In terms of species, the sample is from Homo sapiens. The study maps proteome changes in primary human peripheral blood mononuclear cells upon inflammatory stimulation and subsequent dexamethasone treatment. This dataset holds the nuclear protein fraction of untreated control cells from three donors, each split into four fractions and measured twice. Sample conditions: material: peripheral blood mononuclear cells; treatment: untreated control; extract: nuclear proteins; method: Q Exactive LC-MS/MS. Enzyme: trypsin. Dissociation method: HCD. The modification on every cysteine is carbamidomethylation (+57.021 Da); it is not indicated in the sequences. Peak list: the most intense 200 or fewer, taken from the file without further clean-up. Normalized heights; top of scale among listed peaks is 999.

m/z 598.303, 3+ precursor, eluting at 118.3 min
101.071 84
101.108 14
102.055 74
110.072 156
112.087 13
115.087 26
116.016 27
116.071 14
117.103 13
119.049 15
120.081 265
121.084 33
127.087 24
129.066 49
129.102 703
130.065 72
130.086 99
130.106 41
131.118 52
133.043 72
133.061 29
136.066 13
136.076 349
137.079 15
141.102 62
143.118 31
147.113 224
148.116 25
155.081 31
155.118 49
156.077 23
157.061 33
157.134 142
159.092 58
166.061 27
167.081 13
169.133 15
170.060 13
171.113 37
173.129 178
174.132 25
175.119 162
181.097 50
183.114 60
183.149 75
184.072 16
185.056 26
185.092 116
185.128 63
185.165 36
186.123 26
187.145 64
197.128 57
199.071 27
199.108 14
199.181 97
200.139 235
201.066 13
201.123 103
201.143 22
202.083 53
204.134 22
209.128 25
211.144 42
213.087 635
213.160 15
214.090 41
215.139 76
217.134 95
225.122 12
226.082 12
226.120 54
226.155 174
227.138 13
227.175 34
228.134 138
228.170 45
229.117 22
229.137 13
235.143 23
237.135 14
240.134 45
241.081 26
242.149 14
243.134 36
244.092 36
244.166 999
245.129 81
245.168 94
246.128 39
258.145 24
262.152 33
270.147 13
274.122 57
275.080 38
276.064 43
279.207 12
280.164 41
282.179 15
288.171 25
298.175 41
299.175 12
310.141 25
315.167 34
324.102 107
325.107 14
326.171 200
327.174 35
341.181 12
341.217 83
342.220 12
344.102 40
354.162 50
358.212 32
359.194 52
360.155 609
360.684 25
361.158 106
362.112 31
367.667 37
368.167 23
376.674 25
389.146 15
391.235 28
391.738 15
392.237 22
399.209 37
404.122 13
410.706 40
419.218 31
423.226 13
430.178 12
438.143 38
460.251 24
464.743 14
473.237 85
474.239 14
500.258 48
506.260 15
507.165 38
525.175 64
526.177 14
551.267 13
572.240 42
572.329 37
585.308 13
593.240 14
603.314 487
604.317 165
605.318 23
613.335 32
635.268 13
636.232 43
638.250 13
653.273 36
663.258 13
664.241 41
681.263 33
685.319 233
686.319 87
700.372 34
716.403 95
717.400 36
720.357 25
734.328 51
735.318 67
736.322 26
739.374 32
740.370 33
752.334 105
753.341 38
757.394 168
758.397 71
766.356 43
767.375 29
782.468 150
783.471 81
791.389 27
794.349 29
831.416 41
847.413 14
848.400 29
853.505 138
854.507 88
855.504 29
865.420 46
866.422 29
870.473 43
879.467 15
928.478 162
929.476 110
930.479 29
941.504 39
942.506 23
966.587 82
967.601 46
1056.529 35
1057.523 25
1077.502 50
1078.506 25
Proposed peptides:
#1 VKYCNSLPDIPFDPK - 99%
Cleavages seen: 13 of 14
From protein: RNA polymerase II-associated factor 1 homolog (PAF1, Q8N7H5)
Position in protein: 33-47
Organism: Homo sapiens
Order not shown by the fragments: N5-S6
Peak labels:
147.11 y1
244.17 y2
359.19 y3
506.26 y4
603.31 y5
716.40 y6
831.42 y7
928.48 y8
464.74 y8++
847.41 y14++
228.17 b2
391.24 b3
551.27 b4
752.33 b6
376.67 b6++
865.42 b7
1077.50 b9
129.10 y1-H2O
130.09 y1-NH3
226.16 y2-H2O
227.14 y2-NH3
341.18 y3-H2O
585.31 y5-H2O
211.14 b2-NH3
734.33 b6-H2O
735.32 b6-NH3
367.67 b6-H2O++
848.40 b7-NH3
280.16 internal SLP-H2O
298.18 internal SLP
315.17 internal NSL
326.17 internal LPD
344.10 internal CNS-H2O
358.21 internal IPF
360.16 internal PFD
362.11 internal CNS
423.23 internal PDIP
438.14 internal YCN
473.24 internal DIPF
525.18 internal YCNS
685.32 internal PDIPFD
101.11 immonium K
120.08 immonium F
133.04 immonium C(cam)
136.08 immonium Y
121.08 immonium F iso1
130.11 y1-H2O iso1
137.08 immonium Y iso1
148.12 y1 iso1
245.17 y2 iso1
299.18 internal SLP iso1
327.17 internal LPD iso1
361.16 internal PFD iso1
368.17 b6-H2O++ iso1
474.24 internal DIPF iso1
526.18 internal YCNS iso1
604.32 y5 iso1
605.32 y5 iso2
686.32 internal PDIPFD iso1
736.32 b6-NH3 iso1
753.34 b6 iso1
866.42 b7 iso1
929.48 y8 iso1
930.48 y8 iso2
1078.51 b9 iso1